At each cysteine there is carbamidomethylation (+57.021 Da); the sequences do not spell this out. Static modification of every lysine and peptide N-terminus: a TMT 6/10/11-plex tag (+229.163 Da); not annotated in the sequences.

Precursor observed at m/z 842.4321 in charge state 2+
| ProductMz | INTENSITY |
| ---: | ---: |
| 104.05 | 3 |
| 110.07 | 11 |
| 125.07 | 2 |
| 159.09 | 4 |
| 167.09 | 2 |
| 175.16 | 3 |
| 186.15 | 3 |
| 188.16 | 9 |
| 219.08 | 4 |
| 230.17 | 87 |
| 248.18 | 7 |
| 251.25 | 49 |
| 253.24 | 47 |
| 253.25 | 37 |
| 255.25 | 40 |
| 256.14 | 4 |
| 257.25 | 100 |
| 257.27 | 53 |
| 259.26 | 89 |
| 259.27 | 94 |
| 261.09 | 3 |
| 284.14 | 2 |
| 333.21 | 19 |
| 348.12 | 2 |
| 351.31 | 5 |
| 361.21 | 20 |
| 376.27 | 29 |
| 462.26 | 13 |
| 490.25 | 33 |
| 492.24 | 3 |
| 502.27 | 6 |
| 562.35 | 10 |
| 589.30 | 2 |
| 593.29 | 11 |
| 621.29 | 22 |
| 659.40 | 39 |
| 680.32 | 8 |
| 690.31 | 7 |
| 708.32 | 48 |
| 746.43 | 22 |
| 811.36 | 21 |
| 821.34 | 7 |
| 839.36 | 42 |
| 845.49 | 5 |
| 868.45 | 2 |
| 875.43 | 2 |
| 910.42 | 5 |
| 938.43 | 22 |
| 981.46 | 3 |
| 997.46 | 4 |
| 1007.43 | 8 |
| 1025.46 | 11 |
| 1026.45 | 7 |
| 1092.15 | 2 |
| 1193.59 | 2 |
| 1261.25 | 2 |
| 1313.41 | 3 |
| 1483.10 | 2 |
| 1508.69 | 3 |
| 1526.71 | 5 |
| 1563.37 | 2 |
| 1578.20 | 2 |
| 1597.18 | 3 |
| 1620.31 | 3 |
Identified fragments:
104.05,imm M
159.09,imm W
230.17,tag ion
333.21,a1
348.12,int(EMS)
361.21,b1
376.27,y1
462.26,a2
490.25,b2
562.35,y2
593.29,a3
621.29,b3
659.40,y3
680.32,a4
690.31,b4-H2O
708.32,b4
746.43,y4
811.36,a5
821.34,b5-H2O
839.36,b5
845.49,y5
938.43,b6
1025.46,b7
Matches:
  MEMSMVSPWK | secure, 99%
Modified residues: only the fixed ones
Elemental formula: C69[13C]8H124N14[15N]2O19S3
Calculated mass: 1682.8600 Da
Neutral mass: 1682.850 Da

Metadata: Source species: Mytilus galloprovincialis. Sample conditions: material: oocytes; multiplexed conditions: seawater control, DMSO 1.5 M, ethylene glycol 1.5 M, each cryoprotectant with flash freezing or monitored slow freezing; fraction: 7. The proteins underwent trypsin digestion. Spectra from LTQ Orbitrap Elite.